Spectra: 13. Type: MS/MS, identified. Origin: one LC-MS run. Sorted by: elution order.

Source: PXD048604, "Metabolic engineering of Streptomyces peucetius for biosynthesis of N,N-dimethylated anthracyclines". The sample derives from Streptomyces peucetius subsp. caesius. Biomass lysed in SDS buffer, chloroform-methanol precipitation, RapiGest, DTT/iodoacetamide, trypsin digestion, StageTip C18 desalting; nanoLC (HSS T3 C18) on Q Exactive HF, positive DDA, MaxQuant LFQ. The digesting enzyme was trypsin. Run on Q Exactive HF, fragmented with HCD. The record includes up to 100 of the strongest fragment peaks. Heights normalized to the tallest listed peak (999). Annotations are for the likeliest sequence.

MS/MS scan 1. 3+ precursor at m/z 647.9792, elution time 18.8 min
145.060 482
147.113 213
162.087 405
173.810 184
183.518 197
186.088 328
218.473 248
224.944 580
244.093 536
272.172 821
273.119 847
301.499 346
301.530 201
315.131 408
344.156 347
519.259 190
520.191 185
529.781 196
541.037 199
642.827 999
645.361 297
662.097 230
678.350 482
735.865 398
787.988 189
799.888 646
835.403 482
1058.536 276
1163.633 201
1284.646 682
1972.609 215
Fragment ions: 147.113 y1 +K | 645.361 y7 | 529.781 y11++ | 1284.646 y13 +PE | 642.827 y13++ | 678.350 y14++ +A | 735.865 y15++ +D | 799.888 y17++ +GA | 835.403 y18++ +A | 145.060 b2 +SG | 273.119 b3 +Q | 344.156 b4 +A | 186.088 internal GQ | 244.093 internal GAD | 315.131 internal AGAD
Best hit: SGQAGADAPEGAERPAASTAK (probable)

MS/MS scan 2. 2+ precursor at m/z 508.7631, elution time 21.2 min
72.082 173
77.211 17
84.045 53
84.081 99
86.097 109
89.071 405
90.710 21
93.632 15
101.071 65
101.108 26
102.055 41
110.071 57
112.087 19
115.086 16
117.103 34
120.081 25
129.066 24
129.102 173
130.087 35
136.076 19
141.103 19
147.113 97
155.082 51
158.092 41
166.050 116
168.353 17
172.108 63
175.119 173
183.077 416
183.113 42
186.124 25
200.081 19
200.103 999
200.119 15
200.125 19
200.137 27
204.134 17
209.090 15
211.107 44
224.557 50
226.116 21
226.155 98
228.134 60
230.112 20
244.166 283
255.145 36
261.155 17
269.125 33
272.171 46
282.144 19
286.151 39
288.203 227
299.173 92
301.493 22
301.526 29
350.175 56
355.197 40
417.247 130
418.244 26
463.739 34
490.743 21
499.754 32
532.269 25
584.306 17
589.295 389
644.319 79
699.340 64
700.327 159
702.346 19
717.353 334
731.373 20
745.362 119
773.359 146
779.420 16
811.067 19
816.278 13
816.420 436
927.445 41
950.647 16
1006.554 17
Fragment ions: 175.119 y1 +R | 288.203 y2 +L | 417.247 y3 +E | 532.269 y4 +D | 589.295 y5 +G | 717.353 y6 +Q | 816.420 y7 +V | 200.103 b2 +AQ | 299.173 b3 +V | 158.092 y1-NH3 | 699.340 y6-H2O | 700.327 y6-NH3 | 350.175 y6-H2O++ | 927.445 y8-NH3 | 463.739 y8-H2O++ | 183.077 b2-NH3 | 282.144 b3-NH3 | 172.108 a2 | 499.754 precursor-NH3++ | 228.134 internal QV | 72.082 immonium V | 84.045 immonium E-H2O | 86.097 immonium L/I | 101.071 immonium Q | 102.055 immonium E | 112.087 immonium R-NH3
Best hit: AQVQGDELR isolated at M+1 (probable)

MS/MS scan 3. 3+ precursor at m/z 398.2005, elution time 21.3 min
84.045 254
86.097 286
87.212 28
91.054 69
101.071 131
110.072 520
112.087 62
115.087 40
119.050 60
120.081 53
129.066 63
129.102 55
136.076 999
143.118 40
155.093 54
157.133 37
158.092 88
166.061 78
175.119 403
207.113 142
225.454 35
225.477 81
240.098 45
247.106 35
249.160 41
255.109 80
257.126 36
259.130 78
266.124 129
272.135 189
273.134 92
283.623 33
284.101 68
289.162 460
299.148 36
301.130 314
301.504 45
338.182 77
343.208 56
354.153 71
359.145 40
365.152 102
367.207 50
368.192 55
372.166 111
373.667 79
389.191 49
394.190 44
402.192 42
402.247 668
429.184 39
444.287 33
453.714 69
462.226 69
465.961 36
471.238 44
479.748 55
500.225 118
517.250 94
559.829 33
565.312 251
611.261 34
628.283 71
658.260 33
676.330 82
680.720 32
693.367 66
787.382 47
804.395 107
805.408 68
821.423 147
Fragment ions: 175.119 y1 +R | 289.162 y2 +N | 402.247 y3 +L | 565.312 y4 +Y | 693.367 y5 +Q | 821.423 y6 +Q | 479.748 y7++ +H | 372.166 b3 +AYH | 500.225 b4 +Q | 628.283 b5 +Q | 158.092 y1-NH3 | 272.135 y2-NH3 | 804.395 y6-NH3 | 471.238 y7-NH3++ | 354.153 b3-H2O | 611.261 b5-NH3 | 207.113 a2 | 257.126 internal QQ | 266.124 internal HQ | 273.134 internal YH-CO | 301.130 internal YH | 84.045 immonium Q-NH3 | 86.097 immonium L/I | 101.071 immonium Q | 110.072 immonium H | 112.087 immonium R-NH3 | 136.076 immonium Y
Best hit: AYHQQYLNR (confident)

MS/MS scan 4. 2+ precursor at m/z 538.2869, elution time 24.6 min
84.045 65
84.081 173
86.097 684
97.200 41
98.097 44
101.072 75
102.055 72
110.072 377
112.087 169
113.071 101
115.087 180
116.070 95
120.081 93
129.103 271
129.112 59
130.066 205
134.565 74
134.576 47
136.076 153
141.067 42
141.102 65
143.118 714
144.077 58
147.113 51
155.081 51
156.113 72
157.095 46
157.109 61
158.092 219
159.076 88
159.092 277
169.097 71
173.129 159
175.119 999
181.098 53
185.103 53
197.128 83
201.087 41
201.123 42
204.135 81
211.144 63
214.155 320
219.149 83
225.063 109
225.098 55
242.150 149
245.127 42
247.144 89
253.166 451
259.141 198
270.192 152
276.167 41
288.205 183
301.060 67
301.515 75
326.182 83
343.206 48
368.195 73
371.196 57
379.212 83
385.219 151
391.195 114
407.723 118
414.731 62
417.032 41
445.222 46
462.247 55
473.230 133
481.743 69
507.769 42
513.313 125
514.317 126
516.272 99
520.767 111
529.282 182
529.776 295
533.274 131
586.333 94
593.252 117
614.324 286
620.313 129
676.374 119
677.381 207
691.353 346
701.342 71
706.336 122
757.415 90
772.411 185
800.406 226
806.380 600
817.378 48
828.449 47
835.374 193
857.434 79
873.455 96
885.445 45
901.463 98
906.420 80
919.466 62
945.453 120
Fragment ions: 175.119 y1 +R | 276.167 y2 +T | 462.247 y3 +W | 620.313 y5 +SA | 691.353 y6 +A | 806.380 y7 +D | 481.743 y8++ +R | 270.192 b2 +LR | 385.219 b3 +D | 614.324 b6 +ASA | 800.406 b7 +W | 157.109 y1-H2O | 158.092 y1-NH3 | 259.141 y2-NH3 | 445.222 y3-NH3 | 945.453 y8-NH3 | 473.230 y8-NH3++ | 253.166 b2-NH3 | 368.195 b3-NH3 | 586.333 a6 | 772.411 a7 | 529.282 precursor-H2O++ | 529.776 precursor-NH3++ | 141.067 internal AS-H2O | 159.076 internal AS | 86.097 immonium L/I | 112.087 immonium R-NH3 | 129.112 immonium R | 159.092 immonium W
Best hit: LRDASAWTR (confident)

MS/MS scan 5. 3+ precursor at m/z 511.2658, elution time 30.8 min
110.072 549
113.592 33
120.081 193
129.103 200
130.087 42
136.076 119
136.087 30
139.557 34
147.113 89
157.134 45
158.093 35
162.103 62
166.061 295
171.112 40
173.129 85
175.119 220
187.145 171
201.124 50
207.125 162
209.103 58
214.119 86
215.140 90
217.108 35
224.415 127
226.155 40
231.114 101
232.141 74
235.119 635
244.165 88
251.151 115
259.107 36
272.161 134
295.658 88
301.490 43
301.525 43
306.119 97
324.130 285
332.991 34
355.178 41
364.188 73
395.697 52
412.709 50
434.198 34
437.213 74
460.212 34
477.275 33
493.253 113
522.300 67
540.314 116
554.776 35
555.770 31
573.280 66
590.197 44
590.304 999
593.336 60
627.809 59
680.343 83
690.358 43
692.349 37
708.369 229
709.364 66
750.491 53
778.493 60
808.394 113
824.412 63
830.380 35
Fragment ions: 175.119 y1 +R | 493.253 y4 +GNF | 590.304 y5 +P | 295.658 y5++ | 364.188 y6++ +H | 824.412 y7 +P | 412.709 y7++ | 272.161 b3 +TGL | 522.300 b5 +LH | 593.336 b6 +A | 708.369 b7 +D | 158.093 y1-NH3 | 573.280 y5-NH3 | 690.358 b7-H2O | 244.165 a3 | 171.112 internal GL | 207.125 internal PH-CO | 209.103 internal HA | 235.119 internal PH | 251.151 internal LH | 324.130 internal HAD | 437.213 internal LHAD | 110.072 immonium H | 120.081 immonium F
Best hit: TGLLHADPHPGNFR (confident)

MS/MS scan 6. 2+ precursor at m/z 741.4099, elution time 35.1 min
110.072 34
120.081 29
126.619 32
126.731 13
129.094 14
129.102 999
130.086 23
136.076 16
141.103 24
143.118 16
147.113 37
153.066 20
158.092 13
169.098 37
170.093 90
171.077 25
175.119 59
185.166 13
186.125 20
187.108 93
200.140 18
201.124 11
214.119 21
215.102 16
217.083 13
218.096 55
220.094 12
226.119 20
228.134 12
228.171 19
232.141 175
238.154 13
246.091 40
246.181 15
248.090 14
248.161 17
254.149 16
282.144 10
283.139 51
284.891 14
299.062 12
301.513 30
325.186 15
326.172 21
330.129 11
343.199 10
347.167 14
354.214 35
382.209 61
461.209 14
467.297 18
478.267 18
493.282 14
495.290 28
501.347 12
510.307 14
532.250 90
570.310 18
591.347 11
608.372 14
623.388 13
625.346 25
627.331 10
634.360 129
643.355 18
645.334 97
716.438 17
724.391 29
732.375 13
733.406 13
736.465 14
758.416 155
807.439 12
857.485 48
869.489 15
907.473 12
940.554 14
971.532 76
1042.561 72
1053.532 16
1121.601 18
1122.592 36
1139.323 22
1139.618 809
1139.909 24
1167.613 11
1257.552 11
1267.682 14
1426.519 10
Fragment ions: 175.119 y1 +R | 232.141 y2 +G | 347.167 y3 +D | 461.209 y4 +N | 532.250 y5 +A | 645.334 y6 +I | 758.416 y7 +L | 857.485 y8 +V | 971.532 y9 +N | 1042.561 y10 +A | 1139.618 y11 +P | 570.310 y11++ | 634.360 y12++ +K | 215.102 b2 +DV | 343.199 b3 +K | 724.391 b7 | 158.092 y1-NH3 | 627.331 y6-H2O | 1121.601 y11-H2O | 1122.592 y11-NH3 | 625.346 y12-H2O++ | 325.186 b3-H2O | 326.172 b3-NH3 | 493.282 b5-H2O | 187.108 a2 | 141.103 internal PA-CO | 169.098 internal PA | 186.125 internal NV-CO | 214.119 internal NV | 228.171 internal VK | 283.139 internal PAN | 382.209 internal PANV | 495.290 internal PANVL | 608.372 internal PANVLI
Best hit: DVKPANVLIANDGR (confident)

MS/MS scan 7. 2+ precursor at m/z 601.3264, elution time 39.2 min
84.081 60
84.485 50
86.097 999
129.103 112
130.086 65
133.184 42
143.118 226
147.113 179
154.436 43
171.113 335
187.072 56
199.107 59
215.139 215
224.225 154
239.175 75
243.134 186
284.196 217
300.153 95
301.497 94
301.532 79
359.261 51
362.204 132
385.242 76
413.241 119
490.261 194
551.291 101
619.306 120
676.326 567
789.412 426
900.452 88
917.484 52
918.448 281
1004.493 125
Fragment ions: 147.113 y1 +K | 362.204 y4 +SGA | 490.261 y6 +GA | 619.306 y7 +E | 676.326 y8 +G | 789.412 y9 +I | 918.448 y10 +E | 171.113 b2 +GL | 284.196 b3 +I | 413.241 b4 +E | 129.103 y1-H2O | 130.086 y1-NH3 | 900.452 y10-H2O | 143.118 a2 | 385.242 a4 | 187.072 internal GE | 215.139 internal IE-CO | 243.134 internal IE | 84.081 immonium K-NH3 | 86.097 immonium L/I
Best hit: GLIEIGEGASGAK (confident)

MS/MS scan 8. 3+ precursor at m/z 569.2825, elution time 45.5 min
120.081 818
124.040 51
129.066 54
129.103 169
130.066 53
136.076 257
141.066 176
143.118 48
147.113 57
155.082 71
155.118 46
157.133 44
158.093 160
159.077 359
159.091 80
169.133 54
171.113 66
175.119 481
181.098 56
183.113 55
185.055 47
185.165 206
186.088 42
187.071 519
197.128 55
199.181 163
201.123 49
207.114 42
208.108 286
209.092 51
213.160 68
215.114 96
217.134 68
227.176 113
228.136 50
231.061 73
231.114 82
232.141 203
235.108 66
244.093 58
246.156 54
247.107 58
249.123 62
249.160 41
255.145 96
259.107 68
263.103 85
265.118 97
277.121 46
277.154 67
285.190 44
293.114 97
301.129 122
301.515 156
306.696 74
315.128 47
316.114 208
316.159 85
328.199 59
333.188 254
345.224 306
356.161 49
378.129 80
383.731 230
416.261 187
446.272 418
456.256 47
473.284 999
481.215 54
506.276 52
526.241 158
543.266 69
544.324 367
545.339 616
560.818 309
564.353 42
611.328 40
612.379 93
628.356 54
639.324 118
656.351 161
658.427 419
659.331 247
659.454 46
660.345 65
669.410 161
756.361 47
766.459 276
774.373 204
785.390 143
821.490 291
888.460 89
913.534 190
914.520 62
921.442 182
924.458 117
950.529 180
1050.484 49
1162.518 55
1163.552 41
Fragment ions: 175.119 y1 +R | 232.141 y2 +G | 345.224 y3 +I | 416.261 y4 +A | 473.284 y5 +G | 544.324 y6 +A | 774.373 y8 +DD | 921.442 y9 +F | 1050.484 y10 +E | 215.114 b3++ +KNW | 543.266 b4 +N | 656.351 b5 +I | 785.390 b6 +E | 1162.518 b9 +FDD | 158.093 y1-NH3 | 328.199 y3-NH3 | 456.256 y5-NH3 | 756.361 y8-H2O | 526.241 b4-NH3 | 639.324 b5-NH3 | 628.356 a5 | 244.093 internal DAG | 315.128 internal DAGA | 378.129 internal FDD | 120.081 immonium F | 159.091 immonium W
Best hit: KNWNIEFDDAGAIGR (confident)

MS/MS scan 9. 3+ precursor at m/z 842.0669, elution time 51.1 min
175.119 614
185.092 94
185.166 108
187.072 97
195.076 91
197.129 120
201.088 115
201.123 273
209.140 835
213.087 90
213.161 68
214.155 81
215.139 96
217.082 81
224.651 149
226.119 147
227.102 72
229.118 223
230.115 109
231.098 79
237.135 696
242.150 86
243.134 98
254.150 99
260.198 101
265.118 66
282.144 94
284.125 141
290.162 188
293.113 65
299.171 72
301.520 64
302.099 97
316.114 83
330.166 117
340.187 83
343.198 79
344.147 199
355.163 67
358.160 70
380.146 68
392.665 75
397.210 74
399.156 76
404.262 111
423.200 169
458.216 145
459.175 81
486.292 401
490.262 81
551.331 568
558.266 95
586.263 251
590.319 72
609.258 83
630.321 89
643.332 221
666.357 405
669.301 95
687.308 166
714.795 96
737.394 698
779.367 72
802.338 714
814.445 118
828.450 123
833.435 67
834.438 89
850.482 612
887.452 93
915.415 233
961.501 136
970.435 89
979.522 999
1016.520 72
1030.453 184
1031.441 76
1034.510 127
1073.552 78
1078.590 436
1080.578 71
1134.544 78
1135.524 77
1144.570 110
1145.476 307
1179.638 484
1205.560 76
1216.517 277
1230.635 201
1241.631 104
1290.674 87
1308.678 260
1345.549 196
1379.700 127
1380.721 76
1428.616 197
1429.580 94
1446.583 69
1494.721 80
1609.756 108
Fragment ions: 175.119 y1 +R | 404.262 y3 +TK | 551.331 y4 +F | 666.357 y5 +D | 737.394 y6 +A | 850.482 y7 +L | 979.522 y8 +E | 490.262 y8++ | 1078.590 y9 +V | 1179.638 y10 +T | 590.319 y10++ | 1308.678 y11 +E | 1379.700 y12 +A | 1609.756 y14 +DD | 237.135 b2 +HV | 423.200 b4 +AD | 586.263 b5 +Y | 687.308 b6 +T | 802.338 b7 +D | 915.415 b8 +L | 458.216 b8++ | 1030.453 b9 +D | 1145.476 b10 +D | 1216.517 b11 +A | 1345.549 b12 +E | 961.501 y8-H2O | 1290.674 y11-H2O | 1135.524 y20-H2O++ | 290.162 b3-H2O | 669.301 b6-H2O | 392.665 b7-H2O++ | 714.795 b13-H2O++ | 209.140 a2 | 558.266 a5 | 187.072 internal AD | 201.088 internal AE | 201.123 internal TV | 213.087 internal ET-H2O | 215.139 internal EL-CO | 217.082 internal TD | 229.118 internal DL | 231.098 internal ET | 243.134 internal EL | 265.118 internal YT | 302.099 internal DDA | 316.114 internal DAE | 330.166 internal TDL | 344.147 internal DLD | 380.146 internal DYT | 459.175 internal DLDD
Best hit: HVADYTDLDDAETVELADFTKR (confident)

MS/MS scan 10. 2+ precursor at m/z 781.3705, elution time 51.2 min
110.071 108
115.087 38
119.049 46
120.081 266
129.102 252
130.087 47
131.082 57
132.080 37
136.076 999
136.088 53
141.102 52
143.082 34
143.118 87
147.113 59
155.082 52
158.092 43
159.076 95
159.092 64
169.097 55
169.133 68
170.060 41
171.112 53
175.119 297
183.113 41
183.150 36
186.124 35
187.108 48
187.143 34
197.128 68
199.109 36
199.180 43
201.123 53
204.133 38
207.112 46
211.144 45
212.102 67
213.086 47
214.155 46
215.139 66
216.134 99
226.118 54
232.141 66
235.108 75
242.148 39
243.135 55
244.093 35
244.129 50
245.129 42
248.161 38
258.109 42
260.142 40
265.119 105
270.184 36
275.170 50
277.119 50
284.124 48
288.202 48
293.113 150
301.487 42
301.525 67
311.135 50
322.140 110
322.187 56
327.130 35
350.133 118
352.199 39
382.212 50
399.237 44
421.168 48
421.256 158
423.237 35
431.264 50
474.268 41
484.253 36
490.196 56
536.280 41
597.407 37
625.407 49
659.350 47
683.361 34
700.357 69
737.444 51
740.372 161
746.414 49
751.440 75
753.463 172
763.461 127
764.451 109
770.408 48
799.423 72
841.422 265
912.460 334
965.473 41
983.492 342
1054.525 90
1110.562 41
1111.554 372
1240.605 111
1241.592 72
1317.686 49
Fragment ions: 175.119 y1 +R | 322.187 y2 +F | 421.256 y3 +V | 536.280 y4 +D | 683.361 y5 +F | 740.372 y6 +G | 841.422 y7 +T | 912.460 y8 +A | 983.492 y9 +A | 1054.525 y10 +A | 1111.554 y11 +G | 1240.605 y12 +E | 159.076 b2 +SA | 322.140 b3 +Y | 158.092 y1-NH3 | 965.473 y9-H2O | 490.196 b5-H2O | 131.082 a2 | 115.087 internal AA-CO | 143.082 internal AA | 207.112 internal AY-CO | 226.118 internal AAT-H2O | 235.108 internal AY | 244.129 internal AAT | 258.109 internal EGA | 265.119 internal YE-CO | 293.113 internal YE | 350.133 internal YEG | 120.081 immonium F | 136.076 immonium Y
Best hit: SAYEGAAATGFDVFR (confident)

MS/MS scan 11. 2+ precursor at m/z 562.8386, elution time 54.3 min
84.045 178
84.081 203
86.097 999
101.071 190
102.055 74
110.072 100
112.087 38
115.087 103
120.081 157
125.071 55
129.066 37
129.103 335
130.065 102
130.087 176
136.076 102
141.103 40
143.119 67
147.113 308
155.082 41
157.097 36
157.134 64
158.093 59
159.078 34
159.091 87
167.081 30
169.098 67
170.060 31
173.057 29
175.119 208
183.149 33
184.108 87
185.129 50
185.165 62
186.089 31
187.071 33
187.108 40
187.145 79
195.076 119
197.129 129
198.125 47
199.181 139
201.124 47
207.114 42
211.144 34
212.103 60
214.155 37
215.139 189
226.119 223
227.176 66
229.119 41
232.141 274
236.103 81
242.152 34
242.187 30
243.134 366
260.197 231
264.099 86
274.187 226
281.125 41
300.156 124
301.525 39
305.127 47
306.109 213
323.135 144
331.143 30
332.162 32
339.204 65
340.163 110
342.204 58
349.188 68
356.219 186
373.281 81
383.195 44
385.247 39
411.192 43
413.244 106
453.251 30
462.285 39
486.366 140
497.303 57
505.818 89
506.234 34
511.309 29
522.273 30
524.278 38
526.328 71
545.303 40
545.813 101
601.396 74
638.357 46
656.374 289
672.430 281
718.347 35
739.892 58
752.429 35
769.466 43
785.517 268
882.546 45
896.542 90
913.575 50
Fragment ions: 147.113 y1 +K | 260.197 y2 +L | 373.281 y3 +L | 486.366 y4 +L | 601.396 y5 +D | 672.430 y6 +A | 785.517 y7 +I | 913.575 y8 +Q | 505.818 y9++ +P | 212.103 b2 +NP | 340.163 b3 +Q | 453.251 b4 +I | 524.278 b5 +A | 129.103 y1-H2O | 130.087 y1-NH3 | 242.187 y2-H2O | 896.542 y8-NH3 | 497.303 y9-NH3++ | 195.076 b2-NH3 | 323.135 b3-NH3 | 184.108 a2 | 300.156 internal IAD | 339.204 internal PQI | 342.204 internal DLL | 413.244 internal IADL | 638.357 internal PQIADL | 84.045 immonium Q-NH3 | 84.081 immonium K-NH3 | 86.097 immonium L/I | 101.071 immonium Q
Best hit: NPQIADLLLK (confident)

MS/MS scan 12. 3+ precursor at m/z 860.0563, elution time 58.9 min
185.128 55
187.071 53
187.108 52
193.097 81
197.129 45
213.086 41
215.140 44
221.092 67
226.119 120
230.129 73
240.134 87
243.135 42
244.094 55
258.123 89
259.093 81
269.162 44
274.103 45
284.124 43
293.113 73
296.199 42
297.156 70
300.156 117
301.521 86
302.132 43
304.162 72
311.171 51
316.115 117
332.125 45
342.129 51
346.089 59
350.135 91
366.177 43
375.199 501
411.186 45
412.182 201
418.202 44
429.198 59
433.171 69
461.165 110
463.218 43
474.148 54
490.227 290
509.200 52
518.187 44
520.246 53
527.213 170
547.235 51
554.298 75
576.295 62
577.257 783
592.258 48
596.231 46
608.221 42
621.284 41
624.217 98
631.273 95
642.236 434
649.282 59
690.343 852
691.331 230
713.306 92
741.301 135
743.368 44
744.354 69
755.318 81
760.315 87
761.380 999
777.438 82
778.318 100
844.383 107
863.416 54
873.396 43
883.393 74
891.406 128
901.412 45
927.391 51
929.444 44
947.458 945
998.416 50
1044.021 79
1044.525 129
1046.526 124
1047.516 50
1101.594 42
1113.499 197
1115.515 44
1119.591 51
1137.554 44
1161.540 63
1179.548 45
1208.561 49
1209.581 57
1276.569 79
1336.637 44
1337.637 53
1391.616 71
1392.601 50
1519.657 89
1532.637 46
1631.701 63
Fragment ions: 304.162 y2 +ER | 375.199 y3 +A | 490.227 y4 +D | 577.257 y5 +S | 690.343 y6 +L | 761.380 y7 +A | 947.458 y8 +W | 1046.526 y9 +V | 1161.540 y10 +D | 1276.569 y11 +D | 1391.616 y12 +D | 1519.657 y14 +GA | 844.383 y16++ +PA | 300.156 b3 +GIE | 429.198 b4 +E | 649.282 b6 +GY | 778.318 b7 +E | 891.406 b8 +L | 1532.637 b15 | 1631.701 b16 +V | 743.368 y7-H2O | 744.354 y7-NH3 | 929.444 y8-H2O | 411.186 b4-H2O | 631.273 b6-H2O | 760.315 b7-H2O | 873.396 b8-H2O | 621.284 a6 | 863.416 a8 | 185.128 internal AL | 187.071 internal EG | 193.097 internal GY-CO | 215.140 internal IE-CO | 221.092 internal GY | 226.119 internal PAG | 230.129 internal WA-CO | 243.135 internal IE | 244.094 internal GAD | 258.123 internal WA | 259.093 internal EE | 274.103 internal SDA | 293.113 internal YE | 297.156 internal PAGA | 316.115 internal EEG | 332.125 internal EGY-H2O | 346.089 internal DDD | 350.135 internal EGY | 412.182 internal PAGAD | 463.218 internal GYEL | 527.213 internal PAGADD
Best hit: GIEEGYELPAGADDDVWALSDAER (confident)

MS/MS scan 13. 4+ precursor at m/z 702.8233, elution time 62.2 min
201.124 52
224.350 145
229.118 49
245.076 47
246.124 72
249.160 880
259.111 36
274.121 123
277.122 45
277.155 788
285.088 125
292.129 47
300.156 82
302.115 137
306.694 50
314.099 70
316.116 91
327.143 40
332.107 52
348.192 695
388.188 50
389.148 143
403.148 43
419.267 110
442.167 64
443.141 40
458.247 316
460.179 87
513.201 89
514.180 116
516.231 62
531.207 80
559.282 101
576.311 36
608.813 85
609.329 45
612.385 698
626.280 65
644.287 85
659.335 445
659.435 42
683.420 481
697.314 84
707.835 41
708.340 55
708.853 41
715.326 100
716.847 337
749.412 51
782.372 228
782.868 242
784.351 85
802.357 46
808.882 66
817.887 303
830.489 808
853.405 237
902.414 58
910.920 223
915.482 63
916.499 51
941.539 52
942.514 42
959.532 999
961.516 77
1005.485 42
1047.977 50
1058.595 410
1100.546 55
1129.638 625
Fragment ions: 915.482 y8 | 458.247 y8++ | 559.282 y10++ +SD | 608.813 y11++ +V | 659.335 y12++ +T | 716.847 y13++ +D | 782.372 y14++ +M | 817.887 y15++ +A | 853.405 y16++ +A | 910.920 y17++ +D | 531.207 b5 | 644.287 b6 +L | 715.326 b7 +A | 802.357 b8 +S | 707.835 y13-H2O++ | 708.340 y13-NH3++ | 808.882 y15-H2O++ | 902.414 y17-NH3++ | 314.099 b3-NH3 | 443.141 b4-NH3 | 514.180 b5-NH3 | 626.280 b6-H2O | 697.314 b7-H2O | 784.351 b8-H2O | 274.121 internal AAM | 316.116 internal DEA | 332.107 internal SDE | 389.148 internal SWD | 403.148 internal SDEA | 460.179 internal ASWD | 782.868 y14++ isotope
Best hit: QSDEALASWDAAMDTVSDAAHAAYRR (confident)
Likely interfering peptide: YLAVEFAPLNIR, 2+, precursor 703.40. Ions: 277.155 b2 | 348.192 b3 | 612.385 y5 | 683.420 y6 | 830.489 y7 | 959.532 y8 | 1058.595 y9 | 1129.638 y10